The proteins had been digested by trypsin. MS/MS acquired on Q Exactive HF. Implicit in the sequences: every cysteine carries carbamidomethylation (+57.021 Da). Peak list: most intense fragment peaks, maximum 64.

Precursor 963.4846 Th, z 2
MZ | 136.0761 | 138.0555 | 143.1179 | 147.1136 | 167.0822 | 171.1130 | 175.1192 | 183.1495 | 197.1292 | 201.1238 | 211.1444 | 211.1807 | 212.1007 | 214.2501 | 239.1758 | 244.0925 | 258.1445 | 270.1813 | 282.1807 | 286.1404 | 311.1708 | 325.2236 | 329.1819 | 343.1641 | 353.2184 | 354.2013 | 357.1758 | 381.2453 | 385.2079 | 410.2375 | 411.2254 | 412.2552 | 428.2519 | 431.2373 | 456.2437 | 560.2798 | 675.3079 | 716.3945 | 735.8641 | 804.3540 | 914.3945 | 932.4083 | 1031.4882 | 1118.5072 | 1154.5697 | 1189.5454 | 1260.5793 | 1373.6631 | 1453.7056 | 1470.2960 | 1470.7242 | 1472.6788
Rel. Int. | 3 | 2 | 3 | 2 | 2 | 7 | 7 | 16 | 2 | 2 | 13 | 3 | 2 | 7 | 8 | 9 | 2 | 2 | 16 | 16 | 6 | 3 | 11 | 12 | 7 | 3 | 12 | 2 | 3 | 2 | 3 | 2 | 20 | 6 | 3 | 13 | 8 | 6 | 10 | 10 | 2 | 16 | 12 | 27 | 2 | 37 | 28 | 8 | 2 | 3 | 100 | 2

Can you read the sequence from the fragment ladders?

The precursor sits at m/z 963.4846 with charge 2+, so the neutral mass is 1924.955 Da.

The y-ion series, read from the C-terminus, with a start of 19.018 (water plus a proton):
y1 175.1192: +156.1014 = R
y ion 431.2373: +256.1181 = perhaps Q + Q
y ion 560.2798: +129.0425 = E
y ion 675.3079: +115.0281 = D
y ion 804.3540: +129.0461 = E
y ion 932.4083: +128.0543 = Q
y ion 1031.4882: +99.0799 = V
y ion 1118.5072: +87.0190 = S
y ion 1189.5454: +71.0382 = A
y ion 1260.5793: +71.0339 = A
y ion 1373.6631: +113.0838 = L/I
y ion 1470.7242: +97.0611 = P
From the last y ion to the whole peptide (MH+): 455.24 = an open gap

Here is the b series, read from the N-terminus and starting from a proton (1.007):
b2 171.1130: +170.1057 = perhaps A + V, or G + L/I (order unknown)
b3 286.1404: +115.0274 = D
b4 343.1641: +57.0237 = G
b5 456.2437: +113.0796 = L/I

Putting the steps together: (170.1057 Da)DGLPLAASVQEDE(256.1181 Da)R. This is not a full sequence. Leu and Ile weigh the same, so both are written L.

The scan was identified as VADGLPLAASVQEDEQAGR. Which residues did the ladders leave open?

170.1057 Da is VA, whose residues add up to 170.106.
256.1181 Da is QAG, whose residues add up to 256.117.
Its calculated mass is 1924.949 Da, and the precursor gives 1924.955.

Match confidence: secure
Labelled peaks:
  1470.7242 y14
  1189.5454 y11
  1260.5793 y12
  1118.5072 y10
  428.2519 a5
  286.1404 b3
  183.1495 internal-LP-CO
  932.4083 y8
  282.1807 internal-PLA
  560.2798 y5
  211.1444 internal-LP
  1031.4882 y9
  357.1758 internal-VQE
  343.1641 b4
  329.1819 internal-AASV
  804.3540 y7
  735.8641 y14++
  244.0925 internal-ADG
  675.3079 y6
  1373.6631 y13
  175.1192 y1
  353.2184 internal-PLAA
  171.1130 b2
  431.2373 y4
  456.2437 b5
  143.1179 a2
  914.3945 y8-H2O
  1453.7056 y14-NH3
  258.1445 a3